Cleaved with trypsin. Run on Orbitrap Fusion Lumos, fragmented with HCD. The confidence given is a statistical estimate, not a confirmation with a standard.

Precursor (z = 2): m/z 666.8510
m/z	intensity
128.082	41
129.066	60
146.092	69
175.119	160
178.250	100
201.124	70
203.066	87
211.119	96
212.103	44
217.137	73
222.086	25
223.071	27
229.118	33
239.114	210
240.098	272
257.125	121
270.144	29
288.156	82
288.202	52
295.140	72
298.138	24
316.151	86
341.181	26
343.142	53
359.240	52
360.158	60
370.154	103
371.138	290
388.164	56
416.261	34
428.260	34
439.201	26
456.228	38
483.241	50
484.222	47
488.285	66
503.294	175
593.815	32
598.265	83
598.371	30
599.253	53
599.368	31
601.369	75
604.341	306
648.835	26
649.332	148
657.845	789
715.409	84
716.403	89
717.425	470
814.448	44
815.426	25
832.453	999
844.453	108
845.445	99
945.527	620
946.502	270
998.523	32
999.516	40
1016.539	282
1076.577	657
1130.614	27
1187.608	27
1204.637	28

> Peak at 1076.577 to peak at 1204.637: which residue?
For a gap of 128.060, the match is glutamine (Q), with residue mass 128.059.

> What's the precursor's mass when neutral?
The value is 1331.687 Da, the product of (m/z − 1.00728) and 2.

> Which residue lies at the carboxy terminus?
The residue is arginine (R).

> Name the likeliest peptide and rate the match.
1. QQMIDLTSQLR (prob. 99%)

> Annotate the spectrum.
175.119 -> y1+ | 288.202 -> y2+ | 416.261 -> y3+ | 503.294 -> y4+ | 604.341 -> y5+ | 717.425 -> y6+ | 832.453 -> y7+ | 1076.577 -> y9+ | 1204.637 -> y10+ | 257.125 -> b2+ | 388.164 -> b3+ | 814.448 -> y7-H2O+ | 815.426 -> y7-NH3+ | 1187.608 -> y10-NH3+ | 593.815 -> y10-H2O++ | 239.114 -> b2-H2O+ | 240.098 -> b2-NH3+ | 370.154 -> b3-H2O+ | 371.138 -> b3-NH3+ | 483.241 -> b4-H2O+ | 484.222 -> b4-NH3+ | 598.265 -> b5-H2O+ | 599.253 -> b5-NH3+ | 657.845 -> precursor-H2O++ | 201.124 -> internal ID-CO | 229.118 -> internal ID | 360.158 -> internal MID
Further peaks fit a co-eluting peptide: SDLATENLEALR/2 at m/z 666.34, with 203.066 -> b2+ | 316.151 -> b3+ | 359.240 -> y3+ | 488.285 -> y4+ | 601.369 -> y5+ | 715.409 -> y6+ | 844.453 -> y7+ | 1016.539 -> y9+